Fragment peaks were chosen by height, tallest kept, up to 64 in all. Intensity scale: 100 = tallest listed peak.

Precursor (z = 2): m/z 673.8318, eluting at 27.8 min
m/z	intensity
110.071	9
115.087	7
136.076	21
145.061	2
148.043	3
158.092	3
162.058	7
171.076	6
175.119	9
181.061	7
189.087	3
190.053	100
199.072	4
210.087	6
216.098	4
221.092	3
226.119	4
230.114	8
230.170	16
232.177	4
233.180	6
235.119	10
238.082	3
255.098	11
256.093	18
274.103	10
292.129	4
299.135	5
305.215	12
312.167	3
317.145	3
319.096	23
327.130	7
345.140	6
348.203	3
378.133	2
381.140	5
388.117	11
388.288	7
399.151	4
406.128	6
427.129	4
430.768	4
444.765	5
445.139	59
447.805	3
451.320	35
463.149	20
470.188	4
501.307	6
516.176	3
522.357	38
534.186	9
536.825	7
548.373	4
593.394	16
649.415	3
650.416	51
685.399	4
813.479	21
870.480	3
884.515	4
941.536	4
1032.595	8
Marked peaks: y1 (451.32) | y2 (522.36) | y3 (593.39) | y4 (650.42) | y5 (813.48) | y6 (884.52) | y7 (941.54) | b1 (190.05) | b2 (319.10) | b3 (406.13) | b4 (463.15) | b5 (534.19) | b2-CH4SO (255.10) | b3-H2O (388.12) | b4-CH4SO (399.15) | b4-H2O (445.14) | b5-CH4SO (470.19) | b5-H2O (516.18) | a1 (162.06) | a3 (378.13) | SG internal (145.06) | SGA internal (216.10) | YG internal (221.09) | ESG-H2O internal (256.09) | ESG internal (274.10) | GAY internal (292.13) | ESGA internal (345.14) | Imm-Y (136.08) | whole tag (305.22)
Call: (ac)-M(ox)ESGAYGAAK(tmtpro)
Reliability: high
Molecular formula: C51[13C]7H92N12[15N]2O20S | Precursor mass error: -1.3 ppm | Intensity explained: 73% | Cleavages seen: 9 of 9 | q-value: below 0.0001 | Species: Homo sapiens

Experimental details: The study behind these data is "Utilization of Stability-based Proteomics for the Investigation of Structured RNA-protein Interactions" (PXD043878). organism=Homo sapiens. Recorded for this sample: strain: LNCaP; material: nuclear lysate. Enzymatic digestion was performed using trypsin. Tandem mass spectra were obtained on Orbitrap Exploris 480 by means of HCD fragmentation.